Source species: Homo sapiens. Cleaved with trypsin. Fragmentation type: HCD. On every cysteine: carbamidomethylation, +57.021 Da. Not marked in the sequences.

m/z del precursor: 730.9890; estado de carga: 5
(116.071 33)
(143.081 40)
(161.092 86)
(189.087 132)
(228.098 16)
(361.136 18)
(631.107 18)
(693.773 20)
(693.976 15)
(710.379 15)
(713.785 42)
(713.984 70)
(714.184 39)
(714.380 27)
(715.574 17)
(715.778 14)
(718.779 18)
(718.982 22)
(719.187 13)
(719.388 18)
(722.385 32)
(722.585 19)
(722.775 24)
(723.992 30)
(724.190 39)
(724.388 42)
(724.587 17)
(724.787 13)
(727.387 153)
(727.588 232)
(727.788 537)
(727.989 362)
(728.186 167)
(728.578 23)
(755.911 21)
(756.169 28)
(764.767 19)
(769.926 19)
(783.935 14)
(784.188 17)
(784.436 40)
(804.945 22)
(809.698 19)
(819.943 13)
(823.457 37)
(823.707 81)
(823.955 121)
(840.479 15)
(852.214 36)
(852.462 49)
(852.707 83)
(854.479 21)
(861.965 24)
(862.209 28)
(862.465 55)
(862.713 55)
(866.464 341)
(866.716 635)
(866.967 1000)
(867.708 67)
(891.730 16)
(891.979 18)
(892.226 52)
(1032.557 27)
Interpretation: STGDGTLGRASEVEVKNEIVANVGKREILHNTEK
Confidence: 60%
Interpreted peaks: parent-NH3^5 13C 727.788, parent-NH3^5 13C2 727.989, parent-NH3^5 727.588, parent-NH3^5 13C3 728.186, parent-H2O^5 727.387, b(2)+ 189.087, a(2)+ 161.092, y(18)++ 1032.557, y(14)++ 804.945, y(7)+ 854.479, b(4)+ 361.136, b(3)-H2O+ 228.098, y(22)+++ 840.479